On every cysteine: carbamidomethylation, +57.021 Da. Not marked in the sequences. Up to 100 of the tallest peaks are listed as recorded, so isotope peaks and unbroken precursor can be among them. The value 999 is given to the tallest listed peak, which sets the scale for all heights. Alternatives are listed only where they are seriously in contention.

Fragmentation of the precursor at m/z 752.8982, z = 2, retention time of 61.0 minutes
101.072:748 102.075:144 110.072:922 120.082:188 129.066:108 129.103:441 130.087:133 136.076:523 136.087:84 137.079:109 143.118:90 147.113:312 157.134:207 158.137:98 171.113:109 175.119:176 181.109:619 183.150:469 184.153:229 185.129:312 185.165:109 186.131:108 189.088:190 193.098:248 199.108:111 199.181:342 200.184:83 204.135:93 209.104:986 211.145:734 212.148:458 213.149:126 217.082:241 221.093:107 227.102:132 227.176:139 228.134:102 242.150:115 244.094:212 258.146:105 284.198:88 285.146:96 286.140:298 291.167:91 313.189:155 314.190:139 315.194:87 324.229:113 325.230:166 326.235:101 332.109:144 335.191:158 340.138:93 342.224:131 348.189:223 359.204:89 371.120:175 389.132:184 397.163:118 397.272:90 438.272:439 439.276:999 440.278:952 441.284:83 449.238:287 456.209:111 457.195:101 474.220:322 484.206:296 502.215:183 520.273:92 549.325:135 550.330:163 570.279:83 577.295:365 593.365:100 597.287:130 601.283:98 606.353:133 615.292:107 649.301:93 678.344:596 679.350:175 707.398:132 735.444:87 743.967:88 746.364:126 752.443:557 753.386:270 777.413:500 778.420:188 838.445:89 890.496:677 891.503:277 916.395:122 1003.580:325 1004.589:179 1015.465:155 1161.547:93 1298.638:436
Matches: {"SEN(+0.98)GLILVTGATGSGK": "99%"}
Molecular formula: C63H109N17O25
Calculated monoisotopic mass: 1503.7781 Da
Backbone bonds with an ion: 14 of 15
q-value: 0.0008
Measured neutral mass: 1503.782 Da
Assignments:
129.10 y(1)-18
130.09 y(1)-17
147.11 y(1)
189.09 a(2)
204.14 y(2)
217.08 b(2)
258.15 internal VTG
284.20 internal GLI
286.14 internal N(+0.98)GL
291.17 y(3)
332.11 b(3)
348.19 y(4)
371.12 b(4)-18
389.13 b(4)
449.24 y(5)
474.22 a(5)
484.21 b(5)-18
502.22 b(5)
520.27 y(6)
577.30 y(7)
597.29 b(6)-18
678.34 y(8)
679.35 y(8) iso1
777.41 y(9)
778.42 y(9) iso1
890.50 y(10)
891.50 y(10) iso1
1003.58 y(11)
1004.59 y(11) iso1

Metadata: Digestion protease: trypsin. Spectra were recorded on Q Exactive HF using HCD fragmentation.